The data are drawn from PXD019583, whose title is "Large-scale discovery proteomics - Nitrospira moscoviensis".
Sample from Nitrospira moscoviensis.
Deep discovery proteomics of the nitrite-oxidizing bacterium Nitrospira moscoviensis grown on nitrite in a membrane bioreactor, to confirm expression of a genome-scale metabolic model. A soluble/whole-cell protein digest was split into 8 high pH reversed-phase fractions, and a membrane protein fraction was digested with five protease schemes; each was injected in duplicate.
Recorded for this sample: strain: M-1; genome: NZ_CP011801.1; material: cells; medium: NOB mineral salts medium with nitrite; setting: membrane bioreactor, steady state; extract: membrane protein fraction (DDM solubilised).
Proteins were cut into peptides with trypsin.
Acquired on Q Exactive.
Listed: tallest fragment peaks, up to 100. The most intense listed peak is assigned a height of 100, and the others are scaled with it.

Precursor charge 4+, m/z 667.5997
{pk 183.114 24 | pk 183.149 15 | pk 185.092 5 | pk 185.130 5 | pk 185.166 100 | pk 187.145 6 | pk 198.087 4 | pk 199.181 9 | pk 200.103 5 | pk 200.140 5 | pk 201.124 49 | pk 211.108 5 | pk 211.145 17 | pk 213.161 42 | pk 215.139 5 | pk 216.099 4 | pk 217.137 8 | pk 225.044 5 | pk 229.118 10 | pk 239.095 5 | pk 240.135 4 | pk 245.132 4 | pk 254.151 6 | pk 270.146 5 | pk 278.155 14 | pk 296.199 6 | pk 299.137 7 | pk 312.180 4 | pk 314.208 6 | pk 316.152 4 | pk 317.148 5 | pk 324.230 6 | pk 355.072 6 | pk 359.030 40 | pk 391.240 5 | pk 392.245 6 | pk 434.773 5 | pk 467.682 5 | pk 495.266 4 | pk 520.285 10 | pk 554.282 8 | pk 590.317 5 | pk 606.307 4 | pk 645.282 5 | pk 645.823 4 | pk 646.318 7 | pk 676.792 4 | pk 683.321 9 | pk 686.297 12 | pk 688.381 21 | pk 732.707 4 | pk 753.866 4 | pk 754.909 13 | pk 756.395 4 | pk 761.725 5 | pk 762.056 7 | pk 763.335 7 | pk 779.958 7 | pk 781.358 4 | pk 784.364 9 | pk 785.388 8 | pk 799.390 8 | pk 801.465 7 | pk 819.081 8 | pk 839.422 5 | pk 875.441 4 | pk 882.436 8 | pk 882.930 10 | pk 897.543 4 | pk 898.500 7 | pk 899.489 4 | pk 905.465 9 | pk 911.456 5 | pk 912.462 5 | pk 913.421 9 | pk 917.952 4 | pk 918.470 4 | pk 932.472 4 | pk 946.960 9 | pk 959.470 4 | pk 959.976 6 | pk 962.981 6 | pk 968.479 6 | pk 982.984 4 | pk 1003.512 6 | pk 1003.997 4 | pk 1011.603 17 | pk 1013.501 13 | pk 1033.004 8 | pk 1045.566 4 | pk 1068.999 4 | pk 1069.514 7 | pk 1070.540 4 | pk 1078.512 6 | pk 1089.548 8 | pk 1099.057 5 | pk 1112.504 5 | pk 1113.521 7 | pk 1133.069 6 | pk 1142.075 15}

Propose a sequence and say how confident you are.
  LVTASGITDVSDGRIRDIYDELMK | very high, 99%

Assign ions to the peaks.
a2+ (185.17) | int(ASG-H2O) (198.09) | b2+ (213.16) | int(ASG) (216.10) | y2+ (278.16) | b3-H2O+ (296.20) | b3+ (314.21) | int(TDV) (316.15) | int(TASG) (317.15) | y3+ (391.24) | y4+ (520.29) | y19+++ (732.71) | y12++ (754.91) | y20+++ (761.73) | y20+++ iso1 (762.06) | y22+++ (819.08) | y15++ (905.47) | y7+ (911.46) | y7+ iso1 (912.46) | y16++ (962.98) | y17++ (1013.50) | y19-H2O++ (1089.55) | y20-H2O++ (1133.07) | y20++ (1142.08)